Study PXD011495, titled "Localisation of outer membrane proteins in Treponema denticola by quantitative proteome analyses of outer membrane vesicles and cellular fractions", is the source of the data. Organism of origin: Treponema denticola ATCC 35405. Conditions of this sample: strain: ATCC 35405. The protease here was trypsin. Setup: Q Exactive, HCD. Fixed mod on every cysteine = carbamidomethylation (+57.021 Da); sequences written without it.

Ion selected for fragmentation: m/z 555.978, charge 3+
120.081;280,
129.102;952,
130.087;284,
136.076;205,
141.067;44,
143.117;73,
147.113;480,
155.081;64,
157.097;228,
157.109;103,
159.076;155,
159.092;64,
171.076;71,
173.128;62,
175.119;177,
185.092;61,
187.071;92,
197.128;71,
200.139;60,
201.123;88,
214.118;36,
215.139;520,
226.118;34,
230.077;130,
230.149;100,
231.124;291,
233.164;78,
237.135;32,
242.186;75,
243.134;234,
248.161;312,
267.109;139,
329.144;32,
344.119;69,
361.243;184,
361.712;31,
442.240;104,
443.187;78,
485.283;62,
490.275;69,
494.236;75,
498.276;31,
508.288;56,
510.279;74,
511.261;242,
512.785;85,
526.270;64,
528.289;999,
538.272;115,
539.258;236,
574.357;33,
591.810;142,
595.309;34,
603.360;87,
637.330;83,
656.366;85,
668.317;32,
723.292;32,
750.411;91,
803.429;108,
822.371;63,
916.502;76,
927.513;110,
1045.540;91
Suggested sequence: IEIKHEINDNVLTK, confident
Modified residues: none; Molecular formula: C73H124N20O24; Monoisotopic mass: 1664.9097 Da; Matched intensity: 44%; Bonds covered: 9 of 13; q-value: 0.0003; Source protein: Flagellar protein FliL (fliL, F7IU92); Stretches of unproven order: I1-E2, I3-K4, N8-D9, N10-V11
Labelled peaks:
120.081;280 none,
129.102;952 y1-H2O,
130.087;284 y1-NH3,
136.076;205 none,
141.067;44 none,
143.117;73 none,
147.113;480 y1,
155.081;64 none,
157.097;228 none,
157.109;103 none,
159.076;155 none,
159.092;64 none,
171.076;71 none,
173.128;62 none,
175.119;177 none,
185.092;61 none,
187.071;92 none,
197.128;71 none,
200.139;60 none,
201.123;88 none,
214.118;36 none,
215.139;520 a2,
226.118;34 none,
230.077;130 none,
230.149;100 y2-H2O,
231.124;291 none,
233.164;78 none,
237.135;32 none,
242.186;75 none,
243.134;234 b2,
248.161;312 y2,
267.109;139 none,
329.144;32 int(DNV),
344.119;69 int(NDN),
361.243;184 y3,
361.712;31 none,
442.240;104 none,
443.187;78 int(NDNV),
485.283;62 none,
490.275;69 none,
494.236;75 int(HEIN),
498.276;31 none,
508.288;56 int(EIKH),
510.279;74 none,
511.261;242 none,
512.785;85 none,
526.270;64 none,
528.289;999 none,
538.272;115 b9-NH3++,
539.258;236 none,
574.357;33 y5,
591.810;142 y10++,
595.309;34 none,
603.360;87 b5-H2O,
637.330;83 none,
656.366;85 none,
668.317;32 none,
723.292;32 none,
750.411;91 b6,
803.429;108 y7,
822.371;63 none,
916.502;76 y8,
927.513;110 none,
1045.540;91 y9